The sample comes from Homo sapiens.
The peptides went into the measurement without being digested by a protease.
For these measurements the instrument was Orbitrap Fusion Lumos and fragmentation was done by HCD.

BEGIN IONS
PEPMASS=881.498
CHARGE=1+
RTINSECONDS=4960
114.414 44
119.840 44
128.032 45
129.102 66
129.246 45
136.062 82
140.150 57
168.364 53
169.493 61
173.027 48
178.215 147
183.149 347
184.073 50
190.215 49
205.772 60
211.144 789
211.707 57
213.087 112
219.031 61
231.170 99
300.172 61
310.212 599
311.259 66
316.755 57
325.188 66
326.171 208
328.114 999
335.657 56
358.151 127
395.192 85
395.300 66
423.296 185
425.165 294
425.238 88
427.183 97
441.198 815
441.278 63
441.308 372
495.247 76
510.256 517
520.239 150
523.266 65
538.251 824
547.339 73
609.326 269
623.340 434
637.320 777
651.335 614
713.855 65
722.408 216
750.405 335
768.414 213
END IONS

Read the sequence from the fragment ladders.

Neutral precursor mass: 880.491 Da, from m/z 881.498 at charge 1+.

Beginning at water plus a proton (19.018), read the y ions from the C-terminus:
y2 231.170: +212.152 = a gap that fits L/I + V (order open)
y4 441.308: +210.138 = a gap that fits L/I + P (order open)
y? 768.414: +327.106 = residues left unassigned
Beyond the last y ion, up to the whole peptide (MH+): 113.08 = L/I

b series, read from the N-terminus, starting from a proton (1.007):
b2 211.144: +210.137 = a gap that fits L/I + P (order open)
b3 326.171: +115.027 = D
b4 441.198: +115.027 = D
b5 538.251: +97.053 = P
b6 651.335: +113.084 = L/I
b7 750.405: +99.070 = V
Between the last b ion and the whole peptide (MH+ - H2O): 113.08 = L/I

Across the two ladders, b 211.144 to the complement of y 768.414: 97.05 = P

IPDDPLVL, calculated mass 880.491 Da, is the peptide that was matched. Note that the steps do not separate L from I.

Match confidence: very high
Fragment annotation:
a(2)	183.15
b(2)	211.14
internal PD	213.09
y(2)	231.17
internal PLV	310.21
b(3)	326.17
internal PDD	328.11
y(4)-H2O	423.30
internal PDDP	425.17
internal DPLV	425.24
b(4)	441.20
y(4)	441.31
a(5)	510.26
b(5)-H2O	520.24
b(5)	538.25
a(6)	623.34
internal PDDPLV	637.32
b(6)	651.34
a(7)	722.41
b(7)	750.41
y(7)	768.41